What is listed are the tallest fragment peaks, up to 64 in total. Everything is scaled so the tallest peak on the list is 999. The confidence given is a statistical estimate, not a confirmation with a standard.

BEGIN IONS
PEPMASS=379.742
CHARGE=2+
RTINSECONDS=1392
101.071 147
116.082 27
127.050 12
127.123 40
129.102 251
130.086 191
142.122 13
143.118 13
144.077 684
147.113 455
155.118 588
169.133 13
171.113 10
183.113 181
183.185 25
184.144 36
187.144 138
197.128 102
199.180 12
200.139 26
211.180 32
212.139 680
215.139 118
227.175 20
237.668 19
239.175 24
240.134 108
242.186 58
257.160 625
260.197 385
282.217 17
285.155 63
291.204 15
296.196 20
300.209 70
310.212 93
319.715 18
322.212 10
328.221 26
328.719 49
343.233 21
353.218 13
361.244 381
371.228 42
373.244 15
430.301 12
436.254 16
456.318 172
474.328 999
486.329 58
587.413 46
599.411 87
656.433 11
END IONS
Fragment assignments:
147.113 → y1 +K
260.197 → y2 +I
361.244 → y3 +T
474.328 → y4 +I
237.668 → y4++
285.155 → b3 +(cam)-GLG
129.102 → y1-H2O
130.086 → y1-NH3
242.186 → y2-H2O
343.233 → y3-H2O
456.318 → y4-H2O
200.139 → a2
257.160 → a3
371.228 → precursor-NH3++
143.118 → int LG-CO
171.113 → int LG
187.144 → int IT-CO
197.128 → int IT-H2O
215.139 → int IT
310.212 → int ITI-H2O
328.221 → int ITI
First choice: (cam)-GLGITIK
Conf.: outside chance
Close rivals: (cam)-GLGITLK - outside chance
The sequence fits with Ile and with Leu.

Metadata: The peptides result from digestion with trypsin. Precursors were fragmented using HCD; instrument: Q Exactive HF.